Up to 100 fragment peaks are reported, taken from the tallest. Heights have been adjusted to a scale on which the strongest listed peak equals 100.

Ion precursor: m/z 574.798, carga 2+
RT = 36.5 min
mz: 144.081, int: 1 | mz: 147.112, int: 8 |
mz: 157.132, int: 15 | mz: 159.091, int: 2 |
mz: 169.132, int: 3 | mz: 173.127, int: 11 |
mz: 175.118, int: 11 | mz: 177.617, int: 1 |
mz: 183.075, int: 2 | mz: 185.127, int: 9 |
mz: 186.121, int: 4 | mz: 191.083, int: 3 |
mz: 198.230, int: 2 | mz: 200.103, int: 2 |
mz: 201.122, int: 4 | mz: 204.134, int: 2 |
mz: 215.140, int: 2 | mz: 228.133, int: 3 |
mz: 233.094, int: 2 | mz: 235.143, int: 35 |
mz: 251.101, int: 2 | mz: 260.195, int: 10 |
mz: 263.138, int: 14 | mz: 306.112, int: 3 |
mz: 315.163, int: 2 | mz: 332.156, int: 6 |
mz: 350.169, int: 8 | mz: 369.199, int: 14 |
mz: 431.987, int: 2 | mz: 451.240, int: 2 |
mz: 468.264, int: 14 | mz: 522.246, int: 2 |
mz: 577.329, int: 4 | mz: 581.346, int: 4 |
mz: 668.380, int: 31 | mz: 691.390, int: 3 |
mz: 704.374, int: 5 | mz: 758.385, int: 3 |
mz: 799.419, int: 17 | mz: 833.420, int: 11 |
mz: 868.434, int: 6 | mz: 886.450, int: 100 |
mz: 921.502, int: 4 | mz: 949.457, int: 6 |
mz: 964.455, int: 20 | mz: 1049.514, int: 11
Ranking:
* VYSMSLVGHR (99%)
Modifications: none | Share of listed intensity explained: 69% | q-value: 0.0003 | Protein: Mitotic checkpoint protein BUB3.1 (BUB3.1, Q9LJN8) | Location: 147-156 | Precursor neutral mass: 1147.581 Da | Order taken from the database: G8-H9
Fragment ions:
| m/z | ion |
|---|---|
| 886.450 | y8 |
| 235.143 | a2 |
| 668.380 | y6 |
| 799.419 | y7 |
| 468.264 | y4 |
| 263.138 | b2 |
| 369.199 | y3 |
| 1049.514 | y9 |
| 175.118 | y1 |
| 173.127 | int(SL-CO) |
| 350.169 | b3 |
| 332.156 | b3-H2O |
| 868.434 | y8-H2O |
| 201.122 | int(SL) |
| 581.346 | y5 |
| 306.112 | int(SMS) |
| 251.101 | int(YS) |
| 451.240 | y4-NH3 |

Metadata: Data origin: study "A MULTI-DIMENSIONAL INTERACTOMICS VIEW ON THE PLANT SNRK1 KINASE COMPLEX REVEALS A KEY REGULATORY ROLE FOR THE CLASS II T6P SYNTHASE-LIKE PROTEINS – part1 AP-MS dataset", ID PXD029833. The sample comes from Arabidopsis thaliana. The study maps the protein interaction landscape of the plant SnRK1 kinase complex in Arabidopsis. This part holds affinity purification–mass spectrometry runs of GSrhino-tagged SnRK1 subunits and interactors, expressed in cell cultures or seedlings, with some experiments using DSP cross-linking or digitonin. Protein digestion was performed with trypsin.